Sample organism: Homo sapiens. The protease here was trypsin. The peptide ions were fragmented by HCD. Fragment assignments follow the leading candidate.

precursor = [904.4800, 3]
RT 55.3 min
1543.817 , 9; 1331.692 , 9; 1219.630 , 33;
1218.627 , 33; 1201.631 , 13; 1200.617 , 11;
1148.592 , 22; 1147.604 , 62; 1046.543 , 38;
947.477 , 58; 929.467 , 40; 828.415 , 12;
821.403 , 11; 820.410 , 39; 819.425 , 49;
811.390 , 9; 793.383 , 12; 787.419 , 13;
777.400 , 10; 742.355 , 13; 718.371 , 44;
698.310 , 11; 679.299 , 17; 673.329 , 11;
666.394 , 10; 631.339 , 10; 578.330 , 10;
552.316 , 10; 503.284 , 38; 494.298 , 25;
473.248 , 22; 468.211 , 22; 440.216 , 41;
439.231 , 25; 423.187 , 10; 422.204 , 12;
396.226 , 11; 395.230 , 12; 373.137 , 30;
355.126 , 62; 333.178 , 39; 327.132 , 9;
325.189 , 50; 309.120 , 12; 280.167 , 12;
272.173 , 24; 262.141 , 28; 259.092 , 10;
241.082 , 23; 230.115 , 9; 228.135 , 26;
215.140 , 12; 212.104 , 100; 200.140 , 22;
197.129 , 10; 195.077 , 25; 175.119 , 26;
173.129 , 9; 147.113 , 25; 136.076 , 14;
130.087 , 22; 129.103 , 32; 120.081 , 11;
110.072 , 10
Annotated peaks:
* 147.113 = y1
* 262.141 = y2
* 333.178 = y3
* 503.284 = y5
* 631.339 = y6
* 718.371 = y7
* 819.425 = y8
* 947.477 = y9
* 1046.543 = y10
* 1147.604 = y11
* 1218.627 = y12
* 1331.692 = y13
* 1543.817 = y15
* 259.092 = b2
* 373.137 = b3
* 828.415 = b7
* 129.103 = y1-H2O
* 130.087 = y1-NH3
* 929.467 = y9-H2O
* 1200.617 = y12-H2O
* 820.410 = y16-H2O²⁺
* 241.082 = b2-H2O
* 355.126 = b3-H2O
* 468.211 = b4-H2O
* 698.310 = b6-NH3
* 811.390 = b7-NH3
* 197.129 = int(TL-H2O)
* 200.140 = int(NI-CO)
* 212.104 = int(NP)
* 215.140 = int(TL)
* 228.135 = int(NI)
* 230.115 = int(QT)
* 325.189 = int(INP)
* 327.132 = int(NPN[+0.9840])
* 440.216 = int(INPN[+0.9840])
* 1201.631 = y12-H2O iso1
* 1219.630 = y12 iso1
Ranking:
  EENIQTLLINPN[+0.9840]IATVQTSQGLADK - low
  EENIQTLLIN[+0.9840]PNIATVQTSQGLADK - very low
  EENIQ[+0.9840]TLLINPNIATVQTSQGLADK - very low
  EENIQTLLINPNIATVQTSQGLADK selected as M+1 - very low
Protein match: Multifunctional protein CAD (CAD, P27708)
Location: 425-449
Organism: Homo sapiens